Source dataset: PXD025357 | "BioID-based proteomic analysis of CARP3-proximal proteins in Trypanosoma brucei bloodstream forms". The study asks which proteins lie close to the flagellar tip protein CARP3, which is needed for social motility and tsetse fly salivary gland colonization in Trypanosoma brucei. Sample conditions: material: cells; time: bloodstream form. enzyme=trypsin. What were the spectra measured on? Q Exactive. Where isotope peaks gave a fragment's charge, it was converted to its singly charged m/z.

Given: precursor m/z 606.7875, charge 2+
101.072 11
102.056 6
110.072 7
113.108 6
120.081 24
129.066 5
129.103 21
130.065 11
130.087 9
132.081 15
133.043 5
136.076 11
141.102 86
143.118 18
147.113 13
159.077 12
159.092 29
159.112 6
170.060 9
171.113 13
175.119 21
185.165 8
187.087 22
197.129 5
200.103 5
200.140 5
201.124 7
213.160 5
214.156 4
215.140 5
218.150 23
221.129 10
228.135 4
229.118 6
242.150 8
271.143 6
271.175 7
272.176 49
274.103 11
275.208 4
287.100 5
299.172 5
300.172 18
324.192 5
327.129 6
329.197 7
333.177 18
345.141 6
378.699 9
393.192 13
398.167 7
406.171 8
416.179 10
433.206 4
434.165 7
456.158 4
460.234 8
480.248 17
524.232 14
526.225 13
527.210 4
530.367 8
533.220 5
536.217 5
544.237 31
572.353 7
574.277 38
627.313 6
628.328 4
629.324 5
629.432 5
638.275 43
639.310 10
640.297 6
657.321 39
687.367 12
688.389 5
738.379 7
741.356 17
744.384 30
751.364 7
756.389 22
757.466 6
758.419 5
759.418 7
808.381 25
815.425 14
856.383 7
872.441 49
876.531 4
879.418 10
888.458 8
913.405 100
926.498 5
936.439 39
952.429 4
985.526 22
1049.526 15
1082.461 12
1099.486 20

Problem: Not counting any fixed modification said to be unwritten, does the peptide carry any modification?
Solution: Negative.

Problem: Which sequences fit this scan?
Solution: LWGDNFFDAK
Est. probability: 99%
Close rivals: none found

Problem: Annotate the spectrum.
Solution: 120.081 = immonium F, 129.103 = y1-H2O, 130.087 = y1-NH3, 147.113 = y1, 159.092 = immonium W, 200.140 = y2-H2O, 201.124 = y2-NH3, 218.150 = y2, 272.176 = a2, 287.100 = int. GDN, 300.172 = b2, 329.197 = a3, 333.177 = y3, 434.165 = int. GDNF, 480.248 = y4, 627.313 = y5, 741.356 = y6, 856.383 = y7, 913.405 = y8, 1082.461 = y9-NH3, 1099.486 = y9

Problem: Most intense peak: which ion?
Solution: The annotation at m/z 913.405 is y8, which stands for the last 8 residues (GDNFFDAK), charge 1+.